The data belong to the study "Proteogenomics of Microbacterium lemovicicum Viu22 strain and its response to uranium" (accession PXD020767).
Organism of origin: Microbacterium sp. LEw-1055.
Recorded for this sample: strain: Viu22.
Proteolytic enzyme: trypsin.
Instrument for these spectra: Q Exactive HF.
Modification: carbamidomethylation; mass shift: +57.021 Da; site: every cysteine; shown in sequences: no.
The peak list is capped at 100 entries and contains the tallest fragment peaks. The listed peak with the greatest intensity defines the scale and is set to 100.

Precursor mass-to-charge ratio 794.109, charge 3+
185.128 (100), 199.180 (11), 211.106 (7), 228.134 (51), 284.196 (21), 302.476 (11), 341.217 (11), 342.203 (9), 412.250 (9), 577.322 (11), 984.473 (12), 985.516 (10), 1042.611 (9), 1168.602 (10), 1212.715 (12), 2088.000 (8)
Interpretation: AIVQLAADRDDLGPVLRPWFK
ID confidence: probable, 90%
PTMs: none
Elemental formula: C110H174N30O29
Calculated monoisotopic mass: 2379.3063 Da
Intensity explained: 78%
Measured neutral mass: 2379.305 Da
Explained peaks:
ion	m/z
b2	185.128
internal VQ	228.134
b3	284.196
internal IVQ	341.217
b4	412.250
y4	577.322
y8	1042.611
b11	1168.602
y10	1212.715